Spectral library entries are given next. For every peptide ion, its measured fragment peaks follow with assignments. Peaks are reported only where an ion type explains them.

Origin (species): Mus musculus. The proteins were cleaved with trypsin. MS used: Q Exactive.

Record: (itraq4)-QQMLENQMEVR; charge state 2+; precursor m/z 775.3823
145.11 999 cleaved tag
158.09 272 y1-NH3
175.12 971 y1
273.17 359 b1
274.19 470 y2
401.23 291 b2
532.27 309 b3
534.27 196 y4
645.35 204 b4
905.42 183 y7
1018.50 221 y8
1149.53 249 y9
1277.60 462 y10
Conf.: very high, 99%

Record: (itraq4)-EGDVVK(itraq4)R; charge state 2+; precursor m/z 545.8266
145.11 512 cleaved tag
175.12 898 y1
246.16 387 a1
274.15 273 b1
323.23 278 y4^2
409.25 292 y6^2
446.20 999 b3
447.32 115 y2
458.77 154 b6^2
536.82 313 prec-H2O^2
537.32 549 prec-NH3^2
628.42 121 y4-NH3
644.34 201 b5
645.45 902 y4
760.48 96 y5
800.48 104 y6-NH3
817.50 818 y6
Conf.: very high, 99%